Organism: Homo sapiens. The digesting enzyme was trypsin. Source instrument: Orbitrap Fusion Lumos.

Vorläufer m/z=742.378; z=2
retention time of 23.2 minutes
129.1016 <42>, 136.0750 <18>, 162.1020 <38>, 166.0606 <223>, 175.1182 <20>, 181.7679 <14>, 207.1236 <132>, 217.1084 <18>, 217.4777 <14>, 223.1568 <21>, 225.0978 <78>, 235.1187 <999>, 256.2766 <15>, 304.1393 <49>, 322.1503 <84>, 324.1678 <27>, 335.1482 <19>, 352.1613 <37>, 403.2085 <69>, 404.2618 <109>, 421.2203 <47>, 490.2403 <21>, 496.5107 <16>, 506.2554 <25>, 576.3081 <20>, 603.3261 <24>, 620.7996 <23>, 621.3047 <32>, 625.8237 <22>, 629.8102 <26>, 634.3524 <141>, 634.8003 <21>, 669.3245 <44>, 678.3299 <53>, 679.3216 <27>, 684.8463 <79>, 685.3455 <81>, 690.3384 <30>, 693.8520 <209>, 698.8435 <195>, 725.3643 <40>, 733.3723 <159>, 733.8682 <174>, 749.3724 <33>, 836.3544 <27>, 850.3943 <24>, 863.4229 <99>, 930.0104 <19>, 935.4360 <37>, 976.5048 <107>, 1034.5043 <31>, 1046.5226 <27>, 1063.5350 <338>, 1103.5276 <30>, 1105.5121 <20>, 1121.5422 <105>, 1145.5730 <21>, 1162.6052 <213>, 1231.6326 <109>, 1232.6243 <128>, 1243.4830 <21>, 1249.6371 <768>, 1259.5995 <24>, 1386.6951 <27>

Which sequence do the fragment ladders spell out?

Precursor neutral mass is 1482.741 Da (m/z 742.378, charge state 2+).

The y ladder begins at 19.018 (water plus a proton) and is read from the C-terminus:
y? 404.2618: +385.2440 = a gap of unknown composition
y? 634.3524: +230.0906 = maybe E + T, or M + V; order not shown
y? 749.3724: +115.0200 = D
y? 863.4229: +114.0505 = N
y? 976.5048: +113.0819 = L/I
y? 1063.5350: +87.0302 = S
y? 1162.6052: +99.0702 = V
y? 1249.6371: +87.0319 = S
y? 1386.6951: +137.0580 = H
Beyond the last y ion, up to the whole peptide (MH+): 97.05 = P

b series, reading in from the N-terminus, initial value a proton (1.007):
b2 235.1187: +234.1114 = maybe A + Y, or F + S, or H + P; order not shown
b3 322.1503: +87.0316 = S
b4 421.2203: +99.0700 = V

What the steps support is PHSVSLND{230.0906}{385.2440}; they leave the rest open. Read L as L or I.

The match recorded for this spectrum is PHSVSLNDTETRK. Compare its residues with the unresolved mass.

The gap of 230.0906 is TE, calculated 230.090.
The gap of 385.2440 is TRK, calculated 385.244.
Peptide mass: 1482.743 Da (calculated).

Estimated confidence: 0.99
Matched peaks: y1-H2O (129.1016); a2 (207.1236); b2-H2O (217.1084); internal HS (225.0978); b2 (235.1187); b3-H2O (304.1393); b3 (322.1503); internal HSV (324.1678); b4-H2O (403.2085); y3 (404.2618); b4 (421.2203); b5-H2O (490.2403); b6-H2O (603.3261); y5 (634.3524); b12(2+) (669.3245); y12-H2O(2+) (684.8463); y12-H2O(2+) isotope (685.3455); y12(2+) (693.8520); precursor-H2O(2+) (733.3723); precursor-NH3(2+) (733.8682); y6 (749.3724); y7 (863.4229); y8 (976.5048); y9 (1063.5350); y10-NH3 (1145.5730); y10 (1162.6052); y11-H2O (1231.6326); y11 (1249.6371); y12 (1386.6951)